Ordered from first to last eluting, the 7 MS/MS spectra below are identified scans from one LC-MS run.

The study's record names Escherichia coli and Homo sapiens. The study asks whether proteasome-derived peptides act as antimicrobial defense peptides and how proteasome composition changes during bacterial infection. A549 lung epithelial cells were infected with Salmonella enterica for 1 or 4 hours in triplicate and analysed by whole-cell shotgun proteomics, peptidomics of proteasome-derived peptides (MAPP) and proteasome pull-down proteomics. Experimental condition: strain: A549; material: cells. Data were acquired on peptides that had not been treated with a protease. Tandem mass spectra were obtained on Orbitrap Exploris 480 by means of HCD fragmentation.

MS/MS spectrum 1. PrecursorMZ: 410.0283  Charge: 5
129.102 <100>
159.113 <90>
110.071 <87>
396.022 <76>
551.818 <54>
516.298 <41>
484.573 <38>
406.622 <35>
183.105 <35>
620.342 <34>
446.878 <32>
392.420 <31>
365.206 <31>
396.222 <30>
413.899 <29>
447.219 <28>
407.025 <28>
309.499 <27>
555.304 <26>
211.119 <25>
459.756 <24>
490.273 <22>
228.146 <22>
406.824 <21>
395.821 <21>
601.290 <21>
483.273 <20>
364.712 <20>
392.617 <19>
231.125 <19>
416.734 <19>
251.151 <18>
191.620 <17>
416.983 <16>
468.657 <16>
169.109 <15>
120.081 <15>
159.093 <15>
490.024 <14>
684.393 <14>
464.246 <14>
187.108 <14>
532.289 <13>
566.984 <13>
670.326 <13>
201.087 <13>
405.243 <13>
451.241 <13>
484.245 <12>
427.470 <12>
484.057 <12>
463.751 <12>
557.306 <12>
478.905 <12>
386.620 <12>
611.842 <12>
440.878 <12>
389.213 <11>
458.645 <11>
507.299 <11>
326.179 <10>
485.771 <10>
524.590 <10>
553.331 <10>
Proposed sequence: ARHQWKHAIHRRHIEA
P(correct): 90%
PTMs: none
Calculated monoisotopic mass: 2045.1045 Da
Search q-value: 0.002
From protein: Alpha-ketoglutarate-dependent dioxygenase alkB homolog 4 (ALKBH4, Q9NXW9)
Position in protein: 248-263
Neutral mass: 2045.105 Da
Stretches of unproven order: Q4-W5, H10-A16
Fragment ions:
129.102 <100> "?"
159.113 <90> "?"
110.071 <87> "immonium H"
396.022 <76> "?"
551.818 <54> "y9++"
516.298 <41> "y8++"
484.573 <38> "?"
406.622 <35> "prec-NH3^5"
183.105 <35> "b3++"
620.342 <34> "y10++"
446.878 <32> "?"
392.420 <31> "?"
365.206 <31> "b3"
396.222 <30> "?"
413.899 <29> "y10+++"
447.219 <28> "?"
407.025 <28> "prec-NH3^5 2nd isotope"
309.499 <27> "?"
555.304 <26> "?"
211.119 <25> "b2-NH3"
459.756 <24> "y7++"
490.273 <22> "?"
228.146 <22> "b2"
406.824 <21> "prec-NH3^5 isotope"
395.821 <21> "y15^5"
601.290 <21> "?"
483.273 <20> "?"
364.712 <20> "?"
392.617 <19> "?"
231.125 <19> "?"
416.734 <19> "?"
251.151 <18> "?"
191.620 <17> "?"
416.983 <16> "?"
468.657 <16> "?"
169.109 <15> "?"
120.081 <15> "?"
159.093 <15> "immonium W"
490.024 <14> "?"
684.393 <14> "y11++"
464.246 <14> "b7-NH3++"
187.108 <14> "?"
532.289 <13> "?"
566.984 <13> "?"
670.326 <13> "?"
201.087 <13> "y2-H2O"
405.243 <13> "?"
451.241 <13> "y7-NH3++"
484.245 <12> "?"
427.470 <12> "?"
484.057 <12> "?"
463.751 <12> "b7-H2O++"
557.306 <12> "?"
478.905 <12> "?"
386.620 <12> "?"
611.842 <12> "?"
440.878 <12> "?"
389.213 <11> "?"
458.645 <11> "?"
507.299 <11> "y8-H2O++"
326.179 <10> "?"
485.771 <10> "?"
524.590 <10> "?"
553.331 <10> "?"

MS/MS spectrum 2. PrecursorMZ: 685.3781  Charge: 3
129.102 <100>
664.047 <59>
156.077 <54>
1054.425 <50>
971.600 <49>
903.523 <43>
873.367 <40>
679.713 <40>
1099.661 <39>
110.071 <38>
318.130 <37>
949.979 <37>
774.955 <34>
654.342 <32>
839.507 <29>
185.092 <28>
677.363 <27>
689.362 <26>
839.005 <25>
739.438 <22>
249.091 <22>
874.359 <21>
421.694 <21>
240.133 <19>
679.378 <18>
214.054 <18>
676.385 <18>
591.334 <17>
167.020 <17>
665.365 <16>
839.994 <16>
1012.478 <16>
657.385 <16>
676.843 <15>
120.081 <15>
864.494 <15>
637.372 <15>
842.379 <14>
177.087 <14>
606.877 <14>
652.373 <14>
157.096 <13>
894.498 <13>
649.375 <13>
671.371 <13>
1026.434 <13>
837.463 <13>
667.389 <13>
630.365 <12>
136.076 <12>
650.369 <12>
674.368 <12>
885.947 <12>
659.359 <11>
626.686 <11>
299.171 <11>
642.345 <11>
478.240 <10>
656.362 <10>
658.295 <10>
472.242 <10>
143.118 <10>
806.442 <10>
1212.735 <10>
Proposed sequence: TM[+15.9949]EKAGAHLQGGAKRVIISA
P(correct): 90%
PTMs: oxidation on M2
Calculated monoisotopic mass: 2053.1102 Da
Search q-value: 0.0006
From protein: Glyceraldehyde-3-phosphate dehydrogenase (GAPDH, P04406)
Position in protein: 104-123
Neutral mass: 2053.112 Da
Stretches of unproven order: T1-M2, G6-H8, G11-I18, S19-A20
Fragment ions:
129.102 <100> "?"
664.047 <59> "prec-CH4SO+++"
156.077 <54> "?"
1054.425 <50> "?"
971.600 <49> "y10"
903.523 <43> "y18++"
873.367 <40> "?"
679.713 <40> "prec-NH3+++"
1099.661 <39> "y11"
110.071 <38> "immonium H"
318.130 <37> "?"
949.979 <37> "?"
774.955 <34> "y16++"
654.342 <32> "?"
839.507 <29> "y17++ isotope"
185.092 <28> "b2-CH4SO"
677.363 <27> "?"
689.362 <26> "?"
839.005 <25> "y17++"
739.438 <22> "y15++"
249.091 <22> "b2"
874.359 <21> "?"
421.694 <21> "b8++"
240.133 <19> "?"
679.378 <18> "prec-H2O+++"
214.054 <18> "?"
676.385 <18> "?"
591.334 <17> "?"
167.020 <17> "?"
665.365 <16> "?"
839.994 <16> "?"
1012.478 <16> "?"
657.385 <16> "?"
676.843 <15> "?"
120.081 <15> "?"
864.494 <15> "?"
637.372 <15> "?"
842.379 <14> "b8"
177.087 <14> "y2"
606.877 <14> "y12++"
652.373 <14> "?"
157.096 <13> "?"
894.498 <13> "?"
649.375 <13> "?"
671.371 <13> "?"
1026.434 <13> "?"
837.463 <13> "?"
667.389 <13> "?"
630.365 <12> "?"
136.076 <12> "?"
650.369 <12> "?"
674.368 <12> "?"
885.947 <12> "?"
659.359 <11> "?"
626.686 <11> "?"
299.171 <11> "internal LQG"
642.345 <11> "?"
478.240 <10> "b9++"
656.362 <10> "?"
658.295 <10> "?"
472.242 <10> "?"
143.118 <10> "?"
806.442 <10> "?"
1212.735 <10> "y12"

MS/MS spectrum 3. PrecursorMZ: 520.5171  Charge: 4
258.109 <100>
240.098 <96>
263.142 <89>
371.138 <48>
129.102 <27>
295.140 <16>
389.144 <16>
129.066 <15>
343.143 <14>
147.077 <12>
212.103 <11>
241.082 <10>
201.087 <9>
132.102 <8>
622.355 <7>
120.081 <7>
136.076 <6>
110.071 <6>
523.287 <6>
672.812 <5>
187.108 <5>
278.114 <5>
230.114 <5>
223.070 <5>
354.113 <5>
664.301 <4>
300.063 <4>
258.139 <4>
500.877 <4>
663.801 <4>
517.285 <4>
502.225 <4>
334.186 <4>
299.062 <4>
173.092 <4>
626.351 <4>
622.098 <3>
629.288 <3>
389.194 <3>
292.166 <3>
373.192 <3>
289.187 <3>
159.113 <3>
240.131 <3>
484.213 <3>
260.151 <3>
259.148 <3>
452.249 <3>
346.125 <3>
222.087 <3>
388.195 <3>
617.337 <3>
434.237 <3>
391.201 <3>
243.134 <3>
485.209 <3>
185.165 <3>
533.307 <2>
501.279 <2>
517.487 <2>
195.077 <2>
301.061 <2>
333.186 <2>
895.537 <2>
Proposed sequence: ATGNDRKEAAENSLVAYKAA
P(correct): 90%
PTMs: none
Calculated monoisotopic mass: 2078.0392 Da
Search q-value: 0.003
From protein: 14-3-3 protein epsilon (YWHAE, P62258)
Position in protein: 136-155
Neutral mass: 2078.039 Da
Stretches of unproven order: A1-T2, N4-N12, K18-A20
Fragment ions:
258.109 <100> "?"
240.098 <96> "?"
263.142 <89> "?"
371.138 <48> "?"
129.102 <27> "?"
295.140 <16> "?"
389.144 <16> "?"
129.066 <15> "?"
343.143 <14> "?"
147.077 <12> "?"
212.103 <11> "b3-H2O"
241.082 <10> "?"
201.087 <9> "?"
132.102 <8> "?"
622.355 <7> "y6"
120.081 <7> "?"
136.076 <6> "immonium Y"
110.071 <6> "?"
523.287 <6> "y5"
672.812 <5> "b13++"
187.108 <5> "?"
278.114 <5> "?"
230.114 <5> "b3"
223.070 <5> "?"
354.113 <5> "?"
664.301 <4> "b13-NH3++"
300.063 <4> "?"
258.139 <4> "?"
500.877 <4> "?"
663.801 <4> "b13-H2O++"
517.285 <4> "?"
502.225 <4> "?"
334.186 <4> "?"
299.062 <4> "?"
173.092 <4> "b2"
626.351 <4> "?"
622.098 <3> "?"
629.288 <3> "b12++"
389.194 <3> "?"
292.166 <3> "?"
373.192 <3> "?"
289.187 <3> "y3"
159.113 <3> "?"
240.131 <3> "?"
484.213 <3> "?"
260.151 <3> "?"
259.148 <3> "?"
452.249 <3> "y4"
346.125 <3> "?"
222.087 <3> "?"
388.195 <3> "?"
617.337 <3> "?"
434.237 <3> "y4-H2O"
391.201 <3> "?"
243.134 <3> "?"
485.209 <3> "?"
185.165 <3> "?"
533.307 <2> "?"
501.279 <2> "?"
517.487 <2> "?"
195.077 <2> "?"
301.061 <2> "?"
333.186 <2> "?"
895.537 <2> "?"

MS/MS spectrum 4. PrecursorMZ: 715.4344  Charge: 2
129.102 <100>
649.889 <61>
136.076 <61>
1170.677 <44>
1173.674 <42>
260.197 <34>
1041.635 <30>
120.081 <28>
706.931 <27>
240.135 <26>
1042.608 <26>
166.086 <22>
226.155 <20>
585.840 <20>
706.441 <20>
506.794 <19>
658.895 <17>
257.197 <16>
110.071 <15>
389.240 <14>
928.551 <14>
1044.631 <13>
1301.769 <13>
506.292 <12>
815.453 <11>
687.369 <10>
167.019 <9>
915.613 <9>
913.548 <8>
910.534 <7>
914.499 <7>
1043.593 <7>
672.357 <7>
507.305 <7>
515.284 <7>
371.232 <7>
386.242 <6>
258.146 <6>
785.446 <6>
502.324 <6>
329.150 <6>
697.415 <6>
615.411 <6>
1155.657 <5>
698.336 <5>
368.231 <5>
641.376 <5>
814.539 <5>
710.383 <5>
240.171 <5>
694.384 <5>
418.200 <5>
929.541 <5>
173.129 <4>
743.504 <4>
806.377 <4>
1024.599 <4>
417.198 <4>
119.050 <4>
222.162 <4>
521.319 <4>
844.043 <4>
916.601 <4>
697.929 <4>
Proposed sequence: KKEETAKLIEKL
P(correct): 99%
PTMs: none
Calculated monoisotopic mass: 1428.8552 Da
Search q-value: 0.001
From protein: Elongation factor 2 (EEF2, P13639)
Position in protein: 308-319
Neutral mass: 1428.854 Da
Stretches of unproven order: none
Fragment ions:
129.102 <100> "?"
649.889 <61> "b11++"
136.076 <61> "?"
1170.677 <44> "b10"
1173.674 <42> "y10"
260.197 <34> "y2"
1041.635 <30> "b9"
120.081 <28> "?"
706.931 <27> "prec-NH3++"
240.135 <26> "internal KE-H2O"
1042.608 <26> "?"
166.086 <22> "?"
226.155 <20> "?"
585.840 <20> "b10++"
706.441 <20> "?"
506.794 <19> "?"
658.895 <17> "?"
257.197 <16> "b2"
110.071 <15> "?"
389.240 <14> "y3"
928.551 <14> "b8"
1044.631 <13> "y9"
1301.769 <13> "y11"
506.292 <12> "?"
815.453 <11> "?"
687.369 <10> "b6"
167.019 <9> "?"
915.613 <9> "?"
913.548 <8> "?"
910.534 <7> "b8-H2O"
914.499 <7> "?"
1043.593 <7> "?"
672.357 <7> "?"
507.305 <7> "?"
515.284 <7> "b4"
371.232 <7> "y3-H2O"
386.242 <6> "b3"
258.146 <6> "internal KE"
785.446 <6> "?"
502.324 <6> "y4"
329.150 <6> "?"
697.415 <6> "?"
615.411 <6> "y5"
1155.657 <5> "y10-H2O"
698.336 <5> "?"
368.231 <5> "b3-H2O"
641.376 <5> "b11-NH3++"
814.539 <5> "y7"
710.383 <5> "?"
240.171 <5> "b2-NH3"
694.384 <5> "?"
418.200 <5> "?"
929.541 <5> "?"
173.129 <4> "?"
743.504 <4> "y6"
806.377 <4> "?"
1024.599 <4> "b9-NH3"
417.198 <4> "?"
119.050 <4> "?"
222.162 <4> "?"
521.319 <4> "b9++"
844.043 <4> "?"
916.601 <4> "?"
697.929 <4> "?"

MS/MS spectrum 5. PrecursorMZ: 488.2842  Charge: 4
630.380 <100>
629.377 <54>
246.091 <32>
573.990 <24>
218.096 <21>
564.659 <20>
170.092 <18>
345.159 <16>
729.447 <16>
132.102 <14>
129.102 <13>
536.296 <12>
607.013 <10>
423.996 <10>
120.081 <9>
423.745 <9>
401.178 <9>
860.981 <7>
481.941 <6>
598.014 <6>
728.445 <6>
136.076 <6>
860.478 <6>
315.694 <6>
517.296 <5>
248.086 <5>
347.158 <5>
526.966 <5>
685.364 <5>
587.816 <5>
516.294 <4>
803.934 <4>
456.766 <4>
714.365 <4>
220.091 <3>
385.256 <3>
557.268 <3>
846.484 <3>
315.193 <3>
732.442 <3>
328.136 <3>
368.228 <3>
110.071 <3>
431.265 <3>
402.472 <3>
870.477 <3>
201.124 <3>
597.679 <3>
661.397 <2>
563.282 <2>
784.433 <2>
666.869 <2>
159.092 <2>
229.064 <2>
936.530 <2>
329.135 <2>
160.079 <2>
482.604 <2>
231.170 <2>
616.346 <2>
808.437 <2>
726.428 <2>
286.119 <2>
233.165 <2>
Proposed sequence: REDVGKVKFDIRYIVL
P(correct): 99%
PTMs: none
Calculated monoisotopic mass: 1949.1098 Da
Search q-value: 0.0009
From protein: Tubulin--tyrosine ligase-like protein 12 (TTLL12, Q14166)
Position in protein: 461-476
Neutral mass: 1949.108 Da
Stretches of unproven order: R1-D3, V4-G5, F9-D10, I11-R12
Fragment ions:
630.380 <100> "?"
629.377 <54> "?"
246.091 <32> "?"
573.990 <24> "b14+++"
218.096 <21> "?"
564.659 <20> "?"
170.092 <18> "?"
345.159 <16> "?"
729.447 <16> "?"
132.102 <14> "y1"
129.102 <13> "?"
536.296 <12> "b13+++"
607.013 <10> "b15+++"
423.996 <10> "?"
120.081 <9> "immonium F"
423.745 <9> "?"
401.178 <9> "b3"
860.981 <7> "b14++ isotope"
481.941 <6> "b12+++"
598.014 <6> "?"
728.445 <6> "?"
136.076 <6> "immonium Y"
860.478 <6> "b14++"
315.694 <6> "?"
517.296 <5> "?"
248.086 <5> "?"
347.158 <5> "?"
526.966 <5> "?"
685.364 <5> "b6"
587.816 <5> "b10++"
516.294 <4> "?"
803.934 <4> "b13++"
456.766 <4> "b8++"
714.365 <4> "?"
220.091 <3> "?"
385.256 <3> "?"
557.268 <3> "b5"
846.484 <3> "?"
315.193 <3> "?"
732.442 <3> "?"
328.136 <3> "?"
368.228 <3> "?"
110.071 <3> "?"
431.265 <3> "?"
402.472 <3> "?"
870.477 <3> "?"
201.124 <3> "?"
597.679 <3> "?"
661.397 <2> "?"
563.282 <2> "?"
784.433 <2> "b7"
666.869 <2> "?"
159.092 <2> "?"
229.064 <2> "?"
936.530 <2> "?"
329.135 <2> "?"
160.079 <2> "?"
482.604 <2> "?"
231.170 <2> "y2"
616.346 <2> "?"
808.437 <2> "?"
726.428 <2> "?"
286.119 <2> "?"
233.165 <2> "?"

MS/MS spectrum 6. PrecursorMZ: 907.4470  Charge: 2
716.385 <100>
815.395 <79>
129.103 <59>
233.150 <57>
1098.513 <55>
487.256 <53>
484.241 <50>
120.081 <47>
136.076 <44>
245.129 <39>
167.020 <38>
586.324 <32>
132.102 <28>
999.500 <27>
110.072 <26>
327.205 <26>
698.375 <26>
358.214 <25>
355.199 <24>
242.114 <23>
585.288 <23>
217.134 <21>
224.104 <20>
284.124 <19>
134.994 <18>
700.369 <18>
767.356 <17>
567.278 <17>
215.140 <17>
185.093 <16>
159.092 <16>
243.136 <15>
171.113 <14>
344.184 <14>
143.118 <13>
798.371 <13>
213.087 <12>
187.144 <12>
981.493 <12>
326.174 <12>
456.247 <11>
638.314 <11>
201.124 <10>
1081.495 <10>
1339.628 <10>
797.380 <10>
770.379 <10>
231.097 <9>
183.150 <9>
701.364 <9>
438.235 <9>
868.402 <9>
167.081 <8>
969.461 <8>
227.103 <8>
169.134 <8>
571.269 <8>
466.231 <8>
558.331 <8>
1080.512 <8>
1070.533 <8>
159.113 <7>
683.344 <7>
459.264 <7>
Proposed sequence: PFLEVNDPGEPSGLETL
P(correct): 99%
PTMs: none
Calculated monoisotopic mass: 1812.8782 Da
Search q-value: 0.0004
From protein: Sulfotransferase 1A3 (SULT1A3, P0DMM9)
Position in protein: 80-96
Neutral mass: 1812.879 Da
Stretches of unproven order: P1-F2, P8-G9, P11-G13, L14-E15
Fragment ions:
716.385 <100> "y7"
815.395 <79> "b7"
129.103 <59> "?"
233.150 <57> "y2"
1098.513 <55> "b10"
487.256 <53> "b4"
484.241 <50> "internal PSGLE"
120.081 <47> "immonium F"
136.076 <44> "?"
245.129 <39> "b2"
167.020 <38> "?"
586.324 <32> "b5"
132.102 <28> "y1"
999.500 <27> "y10"
110.072 <26> "?"
327.205 <26> "?"
698.375 <26> "y7-H2O"
358.214 <25> "b3"
355.199 <24> "internal PSGL"
242.114 <23> "internal PSG"
585.288 <23> "internal PSGLET"
217.134 <21> "a2"
224.104 <20> "internal PSG-H2O"
284.124 <19> "internal PGE"
134.994 <18> "?"
700.369 <18> "b6"
767.356 <17> "?"
567.278 <17> "?"
215.140 <17> "y2-H2O"
185.093 <16> "internal PS"
159.092 <16> "?"
243.136 <15> "internal LE"
171.113 <14> "internal GL"
344.184 <14> "y3-H2O"
143.118 <13> "internal GL-CO"
798.371 <13> "b7-NH3"
213.087 <12> "internal DP"
187.144 <12> "?"
981.493 <12> "y10-H2O"
326.174 <12> "?"
456.247 <11> "internal LEVN"
638.314 <11> "?"
201.124 <10> "?"
1081.495 <10> "b10-NH3"
1339.628 <10> "b13"
797.380 <10> "b7-H2O"
770.379 <10> "?"
231.097 <9> "internal ET"
183.150 <9> "?"
701.364 <9> "?"
438.235 <9> "?"
868.402 <9> "?"
167.081 <8> "internal PS-H2O"
969.461 <8> "b9"
227.103 <8> "internal EP"
169.134 <8> "?"
571.269 <8> "?"
466.231 <8> "?"
558.331 <8> "a5"
1080.512 <8> "b10-H2O"
1070.533 <8> "?"
159.113 <7> "?"
683.344 <7> "b6-NH3"
459.264 <7> "a4"

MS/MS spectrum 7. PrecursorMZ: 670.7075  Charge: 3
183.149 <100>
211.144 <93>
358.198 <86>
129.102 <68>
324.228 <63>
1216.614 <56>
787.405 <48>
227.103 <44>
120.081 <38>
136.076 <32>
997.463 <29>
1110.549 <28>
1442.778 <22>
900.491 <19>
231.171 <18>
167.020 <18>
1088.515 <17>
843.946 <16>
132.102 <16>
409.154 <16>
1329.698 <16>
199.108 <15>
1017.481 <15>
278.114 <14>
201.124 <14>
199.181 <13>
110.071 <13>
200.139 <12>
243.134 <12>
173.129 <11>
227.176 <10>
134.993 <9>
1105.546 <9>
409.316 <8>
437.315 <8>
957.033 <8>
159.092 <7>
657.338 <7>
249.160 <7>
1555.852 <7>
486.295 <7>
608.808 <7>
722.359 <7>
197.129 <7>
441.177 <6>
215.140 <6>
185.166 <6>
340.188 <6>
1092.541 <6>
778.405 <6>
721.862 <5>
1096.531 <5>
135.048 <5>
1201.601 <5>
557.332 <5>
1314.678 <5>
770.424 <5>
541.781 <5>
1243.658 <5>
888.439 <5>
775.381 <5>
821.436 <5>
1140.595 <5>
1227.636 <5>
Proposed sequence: PLLLPYWRDVAEAKPEL
P(correct): 99%
PTMs: none
Calculated monoisotopic mass: 2009.0986 Da
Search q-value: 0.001
From protein: Isoamyl acetate-hydrolyzing esterase 1 homolog (IAH1, Q2TAA2)
Position in protein: 224-240
Neutral mass: 2009.101 Da
Stretches of unproven order: P5-E12, P15-E16
Fragment ions:
183.149 <100> "a2"
211.144 <93> "b2"
358.198 <86> "y3"
129.102 <68> "?"
324.228 <63> "b3"
1216.614 <56> "?"
787.405 <48> "y13++"
227.103 <44> "internal PE"
120.081 <38> "?"
136.076 <32> "immonium Y"
997.463 <29> "?"
1110.549 <28> "?"
1442.778 <22> "?"
900.491 <19> "y15++"
231.171 <18> "?"
167.020 <18> "?"
1088.515 <17> "?"
843.946 <16> "y14++"
132.102 <16> "y1"
409.154 <16> "?"
1329.698 <16> "?"
199.108 <15> "internal PE-CO"
1017.481 <15> "?"
278.114 <14> "?"
201.124 <14> "?"
199.181 <13> "internal LL-CO"
110.071 <13> "?"
200.139 <12> "internal AK"
243.134 <12> "y2-H2O"
173.129 <11> "?"
227.176 <10> "internal LL"
134.993 <9> "?"
1105.546 <9> "?"
409.316 <8> "a4"
437.315 <8> "b4"
957.033 <8> "y16++"
159.092 <7> "immonium W"
657.338 <7> "?"
249.160 <7> "?"
1555.852 <7> "?"
486.295 <7> "y4"
608.808 <7> "?"
722.359 <7> "?"
197.129 <7> "?"
441.177 <6> "?"
215.140 <6> "?"
185.166 <6> "?"
340.188 <6> "y3-H2O"
1092.541 <6> "?"
778.405 <6> "y13-H2O++"
721.862 <5> "?"
1096.531 <5> "?"
135.048 <5> "?"
1201.601 <5> "?"
557.332 <5> "y5"
1314.678 <5> "?"
770.424 <5> "?"
541.781 <5> "?"
1243.658 <5> "?"
888.439 <5> "?"
775.381 <5> "?"
821.436 <5> "?"
1140.595 <5> "?"
1227.636 <5> "?"